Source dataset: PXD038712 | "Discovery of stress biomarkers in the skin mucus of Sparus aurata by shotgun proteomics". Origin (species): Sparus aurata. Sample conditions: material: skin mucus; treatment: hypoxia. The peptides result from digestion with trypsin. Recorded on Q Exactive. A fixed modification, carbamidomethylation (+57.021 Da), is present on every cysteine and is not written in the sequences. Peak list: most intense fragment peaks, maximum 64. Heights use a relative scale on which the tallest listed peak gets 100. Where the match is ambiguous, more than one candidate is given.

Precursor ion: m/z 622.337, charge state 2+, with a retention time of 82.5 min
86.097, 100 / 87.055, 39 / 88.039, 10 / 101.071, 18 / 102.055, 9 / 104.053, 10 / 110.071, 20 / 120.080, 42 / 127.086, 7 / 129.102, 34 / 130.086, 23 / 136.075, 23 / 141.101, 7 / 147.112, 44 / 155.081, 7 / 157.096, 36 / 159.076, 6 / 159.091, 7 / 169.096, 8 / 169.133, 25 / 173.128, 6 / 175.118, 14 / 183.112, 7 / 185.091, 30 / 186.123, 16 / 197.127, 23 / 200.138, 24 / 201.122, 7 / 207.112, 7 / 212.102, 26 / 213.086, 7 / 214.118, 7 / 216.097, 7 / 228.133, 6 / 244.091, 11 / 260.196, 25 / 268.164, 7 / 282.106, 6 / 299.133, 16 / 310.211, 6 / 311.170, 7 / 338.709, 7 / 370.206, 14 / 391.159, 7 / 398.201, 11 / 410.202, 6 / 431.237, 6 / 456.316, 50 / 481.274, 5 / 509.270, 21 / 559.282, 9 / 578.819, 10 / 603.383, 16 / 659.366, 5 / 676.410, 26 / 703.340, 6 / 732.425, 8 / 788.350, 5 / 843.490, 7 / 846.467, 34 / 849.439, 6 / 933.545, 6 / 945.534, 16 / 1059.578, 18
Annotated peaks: 86.10 is Imm-L/I; 456.32 is y_4; 147.11 is y_1; 120.08 is Imm-F; 87.06 is Imm-N; 157.10 is a_2; 129.10 is y_1-H2O; 846.47 is y_7; 185.09 is b_2; 212.10 is int(PN); 169.13 is int(PV-CO); 260.20 is y_2; 197.13 is int(PV); 130.09 is y_1-NH3; 1059.58 is y_9; 603.38 is y_5; 186.12 is int(NV-CO); 299.13 is b_3; 945.53 is y_8; 370.21 is a_4; 398.20 is b_4; 244.09 is int(NE); 578.82 is y_10(2+); 102.06 is Imm-E; 732.43 is y_6; 391.16 is int(NEF); 214.12 is int(NV); 311.17 is int(PNV); 216.10 is int(NE-CO); 310.21 is int(PVL); 282.11 is b_3-NH3; 788.35 is b_7
Rank 1: SPNVNEFPVLK (confidence 0.99)
Modified residues: none; Elemental formula: C57H90N14O17; Calculated mass: 1242.6608 Da; Explained intensity: 69%; Bond coverage: 9 of 10; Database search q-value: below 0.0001; Protein match: Exportin-2 (CSE1L, A0A671U0K0); Location: 489-499; Species: Sparus aurata; Measured neutral mass: 1242.659 Da